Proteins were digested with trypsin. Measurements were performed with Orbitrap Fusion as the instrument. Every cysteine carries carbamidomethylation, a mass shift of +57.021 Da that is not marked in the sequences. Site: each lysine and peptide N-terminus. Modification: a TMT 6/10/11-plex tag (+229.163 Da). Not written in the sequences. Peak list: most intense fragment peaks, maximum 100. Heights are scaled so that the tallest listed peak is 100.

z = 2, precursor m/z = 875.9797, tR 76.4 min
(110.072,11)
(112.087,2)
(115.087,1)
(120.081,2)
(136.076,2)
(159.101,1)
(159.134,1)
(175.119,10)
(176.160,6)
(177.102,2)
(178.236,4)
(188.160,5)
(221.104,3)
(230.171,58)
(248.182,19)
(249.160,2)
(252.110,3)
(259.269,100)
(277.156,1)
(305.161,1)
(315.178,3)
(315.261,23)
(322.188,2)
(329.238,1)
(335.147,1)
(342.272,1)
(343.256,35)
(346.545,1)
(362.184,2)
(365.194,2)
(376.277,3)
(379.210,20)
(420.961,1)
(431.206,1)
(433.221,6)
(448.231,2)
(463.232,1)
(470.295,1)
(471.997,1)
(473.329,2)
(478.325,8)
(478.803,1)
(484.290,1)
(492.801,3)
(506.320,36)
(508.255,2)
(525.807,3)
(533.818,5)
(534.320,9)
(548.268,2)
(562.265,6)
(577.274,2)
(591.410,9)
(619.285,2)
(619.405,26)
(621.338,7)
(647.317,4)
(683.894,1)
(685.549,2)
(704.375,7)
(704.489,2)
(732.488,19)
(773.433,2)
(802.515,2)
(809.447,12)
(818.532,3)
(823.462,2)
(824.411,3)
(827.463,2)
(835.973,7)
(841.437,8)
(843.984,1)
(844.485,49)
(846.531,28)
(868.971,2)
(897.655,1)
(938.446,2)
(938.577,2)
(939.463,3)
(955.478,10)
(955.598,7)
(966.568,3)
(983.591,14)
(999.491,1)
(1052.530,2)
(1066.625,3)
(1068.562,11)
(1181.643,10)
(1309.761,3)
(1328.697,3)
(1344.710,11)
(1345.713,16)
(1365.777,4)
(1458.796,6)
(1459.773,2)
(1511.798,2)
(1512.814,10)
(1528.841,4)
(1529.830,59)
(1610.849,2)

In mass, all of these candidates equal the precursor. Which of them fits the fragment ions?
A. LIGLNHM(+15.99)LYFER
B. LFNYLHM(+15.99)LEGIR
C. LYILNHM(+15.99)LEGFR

C fits best. A count of matched b and y ions gives 2 for A, 2 for B and 11 for C.

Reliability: near certain, 99%
Marked peaks:
mz,ion
175.119,y1 +R
322.188,y2 +F
379.210,y3 +G
508.255,y4 +E
621.338,y5 +L
343.256,b1 +L
506.320,b2 +Y
619.405,b3 +I
732.488,b4 +L
846.531,b5 +N
983.591,b6 +H
305.161,y2-NH3
362.184,y3-NH3
704.375,y6-CH4SO
841.437,y7-CH4SO
955.478,y8-CH4SO
1068.562,y9-CH4SO
1181.643,y10-CH4SO
1344.710,y11-CH4SO
966.568,b6-NH3
1066.625,b7-CH4SO
1365.777,b10-CH4SO
315.261,a1
478.325,a2
591.410,a3
704.489,a4
818.532,a5
955.598,a6
843.984,prec-CH4SO++
365.194,internal-LNH
110.072,H immonium
112.087,R-NH3 immonium
120.081,F immonium
136.076,Y immonium
230.171,intact tag
1345.713,y11-CH4SO M+1